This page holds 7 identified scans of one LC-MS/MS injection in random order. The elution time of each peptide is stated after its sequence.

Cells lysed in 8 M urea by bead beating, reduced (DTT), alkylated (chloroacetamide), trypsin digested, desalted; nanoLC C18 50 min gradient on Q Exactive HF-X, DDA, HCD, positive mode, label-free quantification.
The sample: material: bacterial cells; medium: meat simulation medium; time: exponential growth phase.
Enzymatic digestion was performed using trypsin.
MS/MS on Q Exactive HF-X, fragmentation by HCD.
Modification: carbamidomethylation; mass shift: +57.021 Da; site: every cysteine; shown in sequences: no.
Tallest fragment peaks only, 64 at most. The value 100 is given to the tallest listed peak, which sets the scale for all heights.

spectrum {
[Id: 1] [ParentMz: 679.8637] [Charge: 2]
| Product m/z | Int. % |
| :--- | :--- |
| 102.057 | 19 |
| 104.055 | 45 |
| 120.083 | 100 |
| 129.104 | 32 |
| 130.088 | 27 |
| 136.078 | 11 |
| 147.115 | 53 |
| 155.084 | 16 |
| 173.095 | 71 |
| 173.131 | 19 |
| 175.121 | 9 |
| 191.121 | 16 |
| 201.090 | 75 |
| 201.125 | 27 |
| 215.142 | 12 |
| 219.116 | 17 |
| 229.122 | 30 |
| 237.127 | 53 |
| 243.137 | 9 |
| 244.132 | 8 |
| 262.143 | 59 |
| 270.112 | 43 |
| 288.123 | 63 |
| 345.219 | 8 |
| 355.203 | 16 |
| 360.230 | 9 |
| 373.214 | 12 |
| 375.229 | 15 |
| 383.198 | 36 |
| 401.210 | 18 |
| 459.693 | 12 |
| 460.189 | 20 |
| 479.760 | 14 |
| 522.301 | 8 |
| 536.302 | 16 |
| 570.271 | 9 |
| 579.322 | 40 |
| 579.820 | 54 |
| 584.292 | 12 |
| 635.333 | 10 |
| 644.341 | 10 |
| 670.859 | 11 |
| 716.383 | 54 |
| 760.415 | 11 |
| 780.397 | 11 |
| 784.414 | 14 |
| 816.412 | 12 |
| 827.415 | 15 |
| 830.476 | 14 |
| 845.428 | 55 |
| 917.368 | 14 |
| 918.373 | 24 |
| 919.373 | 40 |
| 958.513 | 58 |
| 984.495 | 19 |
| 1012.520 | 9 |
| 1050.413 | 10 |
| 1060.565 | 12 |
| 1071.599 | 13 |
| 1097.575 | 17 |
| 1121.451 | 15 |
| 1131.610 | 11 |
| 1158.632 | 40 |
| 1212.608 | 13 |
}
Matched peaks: imm. E 102.057 | imm. F 120.083 | y1-18 129.104 | y1-17 130.088 | y1 147.115 | a2 173.095 | int SL-28 173.131 | b2 201.090 | int SL 201.125 | int LE-28 215.142 | int LE 243.137 | y2-18 244.132 | y2 262.143 | b3-18 270.112 | b3 288.123 | a4 373.214 | y3 375.229 | b4-18 383.198 | b4 401.210 | y8(2+) 479.760 | y4 522.301 | y9(2+) 536.302 | y5 579.322 | y10(2+) 579.820 | y11-18(2+) 635.333 | y11(2+) 644.341 | precursor-18(2+) 670.859 | y6 716.383 | b7 780.397 | y7-18 827.415 | y7 845.428 | y8 958.513 | b9 984.495 | y9 1071.599 | b10 1097.575 | y10 1158.632 | b11 1212.608
Proposed peptide: AESLLEHGFIDK 99%
Probable co-eluting peptide: LDATEEEVIAAAK/2 at m/z 680.36, with b2 229.122 | y4 360.230 | y8 830.476 | y10 1060.565 | y11 1131.610
Retention time: 44.5 min

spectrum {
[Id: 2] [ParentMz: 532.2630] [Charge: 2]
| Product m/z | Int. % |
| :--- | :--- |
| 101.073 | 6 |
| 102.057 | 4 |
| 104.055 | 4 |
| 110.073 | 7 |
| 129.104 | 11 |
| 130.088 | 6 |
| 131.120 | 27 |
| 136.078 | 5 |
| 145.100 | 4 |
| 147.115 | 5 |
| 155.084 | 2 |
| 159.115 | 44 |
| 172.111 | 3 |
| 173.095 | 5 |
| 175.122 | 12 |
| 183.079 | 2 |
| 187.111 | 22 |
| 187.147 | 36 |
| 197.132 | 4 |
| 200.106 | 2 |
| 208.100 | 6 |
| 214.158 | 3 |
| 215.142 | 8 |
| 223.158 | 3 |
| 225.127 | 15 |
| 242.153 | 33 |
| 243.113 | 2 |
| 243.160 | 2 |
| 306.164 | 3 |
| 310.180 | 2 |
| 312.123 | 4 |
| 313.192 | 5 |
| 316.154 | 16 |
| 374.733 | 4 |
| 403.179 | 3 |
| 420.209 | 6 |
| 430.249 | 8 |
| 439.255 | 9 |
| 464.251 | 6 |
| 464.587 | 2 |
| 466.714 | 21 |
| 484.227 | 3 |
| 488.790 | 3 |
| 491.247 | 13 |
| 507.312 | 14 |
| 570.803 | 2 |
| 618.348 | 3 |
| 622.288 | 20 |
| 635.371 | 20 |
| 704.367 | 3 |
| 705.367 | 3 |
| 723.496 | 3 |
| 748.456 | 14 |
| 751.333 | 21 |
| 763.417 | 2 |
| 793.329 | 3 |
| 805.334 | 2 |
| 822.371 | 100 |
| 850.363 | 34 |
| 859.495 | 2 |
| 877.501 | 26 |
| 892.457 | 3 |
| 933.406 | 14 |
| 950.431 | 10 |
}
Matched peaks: imm. Q 101.073 | imm. E 102.057 | imm. M 104.055 | int QA-28 172.111 | y1 175.122 | int QA 200.106 | a2 214.158 | b2-17 225.127 | b2 242.153 | y2 306.164 | b3 313.192 | y3-17 403.179 | y3 420.209 | y8-18(2+) 466.714 | y4 491.247 | y5 622.288 | y6 751.333 | y7 822.371 | y8-17 933.406 | y8 950.431
Proposed peptide: IQAEMANMR 99%
Probable co-eluting peptide: SVEIQGFKR/2 at m/z 532.31, with b2 187.111 | b3 316.154 | y4 507.312 | y5 635.371 | y6 748.456 | y7 877.501
Retention time: 33.8 min

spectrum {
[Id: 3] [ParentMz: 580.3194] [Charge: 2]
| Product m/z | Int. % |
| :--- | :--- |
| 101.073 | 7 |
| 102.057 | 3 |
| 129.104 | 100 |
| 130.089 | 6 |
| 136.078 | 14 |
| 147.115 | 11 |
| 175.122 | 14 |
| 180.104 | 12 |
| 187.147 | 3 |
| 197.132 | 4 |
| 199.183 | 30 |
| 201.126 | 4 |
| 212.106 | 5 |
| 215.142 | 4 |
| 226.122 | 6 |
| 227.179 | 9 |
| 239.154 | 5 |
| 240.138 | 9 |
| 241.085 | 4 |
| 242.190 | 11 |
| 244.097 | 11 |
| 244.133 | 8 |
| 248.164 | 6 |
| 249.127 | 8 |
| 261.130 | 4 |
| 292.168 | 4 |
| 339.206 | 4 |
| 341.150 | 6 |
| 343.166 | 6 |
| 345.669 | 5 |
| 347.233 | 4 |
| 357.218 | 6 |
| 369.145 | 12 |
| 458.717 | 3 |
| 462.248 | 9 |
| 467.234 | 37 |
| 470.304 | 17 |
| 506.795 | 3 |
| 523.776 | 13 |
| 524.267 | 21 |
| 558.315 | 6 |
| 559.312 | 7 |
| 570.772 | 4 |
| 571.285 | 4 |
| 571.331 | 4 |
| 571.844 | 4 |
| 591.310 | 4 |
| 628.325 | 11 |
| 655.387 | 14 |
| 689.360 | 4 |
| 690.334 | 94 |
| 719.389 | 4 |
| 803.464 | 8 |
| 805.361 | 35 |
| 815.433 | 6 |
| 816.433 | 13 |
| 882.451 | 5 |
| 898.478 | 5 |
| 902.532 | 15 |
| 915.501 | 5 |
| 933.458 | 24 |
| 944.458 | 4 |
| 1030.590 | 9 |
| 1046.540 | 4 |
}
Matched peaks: imm. E 102.057 | y1 175.122 | a2 199.183 | b2 227.179 | y6(2+) 345.669 | int LKD 357.218 | y8-17(2+) 458.717 | y8(2+) 467.234 | b4 470.304 | y9(2+) 523.776 | y6 690.334 | y7 805.361 | y8 933.458 | y9 1046.540
Proposed peptide: ILKDPSEMAR 99%
Retention time: 31.5 min

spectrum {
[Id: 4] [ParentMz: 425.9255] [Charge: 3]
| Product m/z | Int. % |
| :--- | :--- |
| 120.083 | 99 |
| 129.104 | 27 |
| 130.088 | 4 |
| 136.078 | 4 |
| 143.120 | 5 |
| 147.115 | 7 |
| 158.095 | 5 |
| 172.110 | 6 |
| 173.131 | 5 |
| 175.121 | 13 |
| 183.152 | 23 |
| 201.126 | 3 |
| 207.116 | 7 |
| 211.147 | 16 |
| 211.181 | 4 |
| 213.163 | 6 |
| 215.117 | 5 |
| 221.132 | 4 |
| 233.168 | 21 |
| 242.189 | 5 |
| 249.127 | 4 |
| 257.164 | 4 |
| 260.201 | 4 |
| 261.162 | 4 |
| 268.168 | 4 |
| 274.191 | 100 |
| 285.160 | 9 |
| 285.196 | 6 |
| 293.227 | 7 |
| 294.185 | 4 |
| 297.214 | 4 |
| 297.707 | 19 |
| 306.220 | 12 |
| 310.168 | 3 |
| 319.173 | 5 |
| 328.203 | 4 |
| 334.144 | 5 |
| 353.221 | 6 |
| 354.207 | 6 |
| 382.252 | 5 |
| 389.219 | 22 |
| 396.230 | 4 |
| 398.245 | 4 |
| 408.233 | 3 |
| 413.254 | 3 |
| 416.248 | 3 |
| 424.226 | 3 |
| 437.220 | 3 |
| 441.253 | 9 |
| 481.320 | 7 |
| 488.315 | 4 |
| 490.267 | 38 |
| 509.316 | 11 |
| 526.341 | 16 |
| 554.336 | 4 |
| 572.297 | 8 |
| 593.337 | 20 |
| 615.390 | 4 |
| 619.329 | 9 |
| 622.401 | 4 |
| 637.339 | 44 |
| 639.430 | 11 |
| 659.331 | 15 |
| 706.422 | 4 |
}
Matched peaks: imm. F 120.083 | y1-17 158.095 | y1 175.121 | int FT-28 221.132 | int LF-28 233.168 | b2 242.189 | int FT 249.127 | y2-17 257.164 | int LF 261.162 | y2 274.191 | int LNG 285.160 | y5-18(2+) 310.168 | y5(2+) 319.173 | y3 389.219 | int LNGL 398.245 | int KLNG 413.254 | y4 490.267 | b5-17 509.316 | b5 526.341 | y5-18 619.329 | b6-17 622.401 | y5 637.339 | b6 639.430
Proposed peptide: LKLNGLFTDVR 99%
Retention time: 50.4 min

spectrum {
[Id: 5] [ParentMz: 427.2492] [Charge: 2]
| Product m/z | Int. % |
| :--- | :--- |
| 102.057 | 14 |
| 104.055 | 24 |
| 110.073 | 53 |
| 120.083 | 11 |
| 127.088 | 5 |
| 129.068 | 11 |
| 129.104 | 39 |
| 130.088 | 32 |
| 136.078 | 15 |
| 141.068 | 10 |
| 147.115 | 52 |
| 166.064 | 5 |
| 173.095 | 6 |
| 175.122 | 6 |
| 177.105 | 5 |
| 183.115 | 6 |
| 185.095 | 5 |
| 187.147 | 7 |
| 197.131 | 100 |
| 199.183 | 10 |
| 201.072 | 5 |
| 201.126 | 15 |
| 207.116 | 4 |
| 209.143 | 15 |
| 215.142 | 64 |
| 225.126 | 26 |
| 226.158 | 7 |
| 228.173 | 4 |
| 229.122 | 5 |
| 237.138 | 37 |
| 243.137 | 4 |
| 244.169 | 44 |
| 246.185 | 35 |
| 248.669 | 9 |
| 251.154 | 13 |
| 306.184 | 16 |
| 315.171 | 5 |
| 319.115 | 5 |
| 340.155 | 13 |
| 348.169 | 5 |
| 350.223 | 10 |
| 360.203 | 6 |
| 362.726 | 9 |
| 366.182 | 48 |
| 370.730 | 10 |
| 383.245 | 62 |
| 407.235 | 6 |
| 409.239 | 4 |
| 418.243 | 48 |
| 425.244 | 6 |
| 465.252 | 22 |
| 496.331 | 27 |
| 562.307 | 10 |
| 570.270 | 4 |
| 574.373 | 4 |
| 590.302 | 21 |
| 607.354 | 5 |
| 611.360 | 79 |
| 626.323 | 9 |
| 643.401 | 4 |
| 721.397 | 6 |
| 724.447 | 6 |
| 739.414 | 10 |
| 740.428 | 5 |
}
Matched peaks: a1 102.057 | imm. H 110.073 | y1-18 129.104 | y1-17 130.088 | y1 147.115 | int LD-28 201.126 | int HV-28 209.143 | a2 215.142 | b2-18 225.126 | y2-18 228.173 | int LD 229.122 | int HV 237.138 | b2 243.137 | y2 246.185 | y4(2+) 248.669 | int IH 251.154 | y5(2+) 306.184 | b3-18 340.155 | int IHV 350.223 | y6(2+) 362.726 | int DIH 366.182 | y3 383.245 | precursor-18(2+) 418.243 | int DIHV 465.252 | y4 496.331 | b5-18 590.302 | y5 611.360 | y6 724.447
Proposed peptide: ELDIHVK 99%
Retention time: 34.1 min

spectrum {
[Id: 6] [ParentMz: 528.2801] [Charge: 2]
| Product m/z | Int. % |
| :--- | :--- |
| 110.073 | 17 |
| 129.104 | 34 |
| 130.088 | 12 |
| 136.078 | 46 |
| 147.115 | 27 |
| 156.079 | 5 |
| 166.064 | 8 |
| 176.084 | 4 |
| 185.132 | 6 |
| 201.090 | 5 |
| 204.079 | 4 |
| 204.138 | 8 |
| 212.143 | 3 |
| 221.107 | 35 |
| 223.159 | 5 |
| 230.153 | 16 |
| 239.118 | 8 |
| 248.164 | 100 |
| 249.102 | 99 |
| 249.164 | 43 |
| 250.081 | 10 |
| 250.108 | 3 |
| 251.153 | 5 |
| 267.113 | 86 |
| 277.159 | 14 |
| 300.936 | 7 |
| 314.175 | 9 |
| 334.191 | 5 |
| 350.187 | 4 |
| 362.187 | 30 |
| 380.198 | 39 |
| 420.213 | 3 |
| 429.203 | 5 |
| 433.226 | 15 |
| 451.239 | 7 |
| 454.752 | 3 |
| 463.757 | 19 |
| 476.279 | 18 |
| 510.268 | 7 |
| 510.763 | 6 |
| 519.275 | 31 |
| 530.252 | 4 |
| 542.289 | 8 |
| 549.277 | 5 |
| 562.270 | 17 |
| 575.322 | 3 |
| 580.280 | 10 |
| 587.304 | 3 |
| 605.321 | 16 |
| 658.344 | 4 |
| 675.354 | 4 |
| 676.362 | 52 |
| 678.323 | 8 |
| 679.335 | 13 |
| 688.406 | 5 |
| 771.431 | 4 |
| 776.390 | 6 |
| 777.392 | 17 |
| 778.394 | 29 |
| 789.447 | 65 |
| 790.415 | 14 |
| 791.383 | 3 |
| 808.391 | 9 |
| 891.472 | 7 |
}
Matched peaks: imm. H 110.073 | y1-18 129.104 | y1-17 130.088 | y1 147.115 | int LA 185.132 | int AE 201.090 | int HL-28 223.159 | y2-18 230.153 | a2 239.118 | y2 248.164 | b2-18 249.102 | int HL 251.153 | b2 267.113 | int LAE 314.175 | b3-18 362.187 | b3 380.198 | int AELD 429.203 | b4-18 433.226 | b4 451.239 | y8-18(2+) 454.752 | y8(2+) 463.757 | y4 476.279 | precursor-18(2+) 519.275 | b5-18 562.270 | b5 580.280 | y5 605.321 | y6-18 658.344 | b6-18 675.354 | y6 676.362 | y7-18 771.431 | y7 789.447 | b7 808.391
Proposed peptide: EHLAELDTK 99%
Retention time: 30.6 min

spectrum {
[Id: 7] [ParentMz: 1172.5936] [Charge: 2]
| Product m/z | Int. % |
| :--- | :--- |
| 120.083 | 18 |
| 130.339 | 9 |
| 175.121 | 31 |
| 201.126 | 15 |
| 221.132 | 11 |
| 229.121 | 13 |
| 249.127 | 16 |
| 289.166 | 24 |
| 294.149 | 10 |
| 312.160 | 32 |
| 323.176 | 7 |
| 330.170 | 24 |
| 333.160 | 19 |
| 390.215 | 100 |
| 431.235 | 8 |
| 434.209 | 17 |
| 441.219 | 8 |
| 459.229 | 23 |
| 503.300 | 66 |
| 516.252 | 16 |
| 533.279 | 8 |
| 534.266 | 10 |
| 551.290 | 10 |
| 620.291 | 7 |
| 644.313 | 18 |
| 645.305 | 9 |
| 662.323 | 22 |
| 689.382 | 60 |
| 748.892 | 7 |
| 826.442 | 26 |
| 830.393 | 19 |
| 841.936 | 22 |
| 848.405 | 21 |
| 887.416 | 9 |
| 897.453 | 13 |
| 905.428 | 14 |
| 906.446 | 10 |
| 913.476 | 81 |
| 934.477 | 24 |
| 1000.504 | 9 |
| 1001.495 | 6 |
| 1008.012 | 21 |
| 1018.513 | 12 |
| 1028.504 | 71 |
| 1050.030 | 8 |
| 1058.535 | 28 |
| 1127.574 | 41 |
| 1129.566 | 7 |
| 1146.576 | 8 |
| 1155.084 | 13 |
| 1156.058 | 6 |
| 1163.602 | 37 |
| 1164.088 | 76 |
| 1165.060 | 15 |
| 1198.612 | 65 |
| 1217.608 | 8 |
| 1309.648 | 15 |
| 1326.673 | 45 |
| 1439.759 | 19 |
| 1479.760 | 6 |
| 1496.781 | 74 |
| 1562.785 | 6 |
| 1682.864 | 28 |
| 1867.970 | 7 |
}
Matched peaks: imm. F 120.083 | y1 175.121 | a2 201.126 | int TF-28 221.132 | b2 229.121 | int TF 249.127 | y2 289.166 | b3-18 312.160 | b3 330.170 | int FGQ 333.160 | y3 390.215 | int TFGQ 434.209 | b4-18 459.229 | y4 503.300 | b5-18 516.252 | b5 534.266 | b6-18 644.313 | b6 662.323 | y5 689.382 | y13(2+) 748.892 | y6 826.442 | b7-18 830.393 | y14(2+) 841.936 | b7 848.405 | b8-18 887.416 | y15-17(2+) 897.453 | b8 905.428 | y7 913.476 | y16(2+) 934.477 | b9-18 1000.504 | b9-17 1001.495 | y17(2+) 1008.012 | b9 1018.513 | y8 1028.504 | y18-17(2+) 1050.030 | y18(2+) 1058.535 | y9 1127.574 | b10 1146.576 | precursor-17(2+) 1164.088 | y10 1198.612 | b11 1217.608 | y11-17 1309.648 | y11 1326.673 | y12 1439.759 | y13-17 1479.760 | y13 1496.781 | y14 1682.864
Proposed peptide: EVTFGQWGLQAVDSHWITNR 99%
Retention time: 58.3 min